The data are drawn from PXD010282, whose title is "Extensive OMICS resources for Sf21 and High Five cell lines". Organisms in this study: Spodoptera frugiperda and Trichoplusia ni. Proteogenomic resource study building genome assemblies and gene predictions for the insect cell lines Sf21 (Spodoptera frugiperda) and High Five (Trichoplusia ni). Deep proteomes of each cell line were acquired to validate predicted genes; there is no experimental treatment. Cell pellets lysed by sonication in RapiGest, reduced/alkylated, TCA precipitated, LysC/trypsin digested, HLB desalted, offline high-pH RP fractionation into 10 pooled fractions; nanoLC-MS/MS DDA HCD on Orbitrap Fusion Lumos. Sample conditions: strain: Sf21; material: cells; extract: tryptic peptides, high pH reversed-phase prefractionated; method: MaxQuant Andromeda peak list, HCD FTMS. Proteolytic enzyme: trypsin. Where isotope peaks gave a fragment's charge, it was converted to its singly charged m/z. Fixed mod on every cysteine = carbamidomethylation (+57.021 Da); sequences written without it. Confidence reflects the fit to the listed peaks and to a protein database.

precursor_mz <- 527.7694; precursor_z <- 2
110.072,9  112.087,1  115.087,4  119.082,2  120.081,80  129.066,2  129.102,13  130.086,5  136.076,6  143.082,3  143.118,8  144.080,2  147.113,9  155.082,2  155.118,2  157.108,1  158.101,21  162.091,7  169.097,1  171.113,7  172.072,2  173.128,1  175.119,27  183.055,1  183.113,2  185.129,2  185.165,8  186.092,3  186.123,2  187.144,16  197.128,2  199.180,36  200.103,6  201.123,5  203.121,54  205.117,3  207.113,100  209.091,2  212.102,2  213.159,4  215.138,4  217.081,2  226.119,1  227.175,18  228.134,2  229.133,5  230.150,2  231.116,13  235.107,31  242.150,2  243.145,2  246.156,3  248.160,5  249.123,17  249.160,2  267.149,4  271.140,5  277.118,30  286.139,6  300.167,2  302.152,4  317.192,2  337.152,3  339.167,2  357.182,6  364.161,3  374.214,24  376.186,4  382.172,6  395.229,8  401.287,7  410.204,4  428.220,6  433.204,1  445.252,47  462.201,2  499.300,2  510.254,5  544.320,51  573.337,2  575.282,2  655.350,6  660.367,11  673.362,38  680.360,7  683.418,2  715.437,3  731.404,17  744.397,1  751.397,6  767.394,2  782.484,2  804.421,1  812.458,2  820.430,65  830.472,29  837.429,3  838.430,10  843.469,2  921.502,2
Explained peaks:
R-17 immonium: 112.087
int AA-28: 115.087
F immonium: 120.081
int AG: 129.066
int AA: 143.082
int VA-28: 143.118
y1-18: 157.108
int VA: 171.113
y1: 175.119
int AGA: 200.103
a2: 207.113
int VAG: 228.134
b2: 235.107
y2: 246.156
int FE-28: 249.123
int AGAA: 271.140
int FE: 277.118
y3-17: 300.167
y3: 317.192
y4: 374.214
int FEV: 376.186
b3: 382.172
y5-17: 428.220
y5: 445.252
y6: 544.320
y7-18: 655.350
y7: 673.362
y8: 820.430
Best match: SFFEVAGAAR (0.99)
Mods: none
Molecular formula: C48H71N13O14
Calculated monoisotopic mass: 1053.5243 Da
Mass error: -0.1 ppm
Matched intensity: 57%
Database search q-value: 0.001
Order taken from the database: S1-F2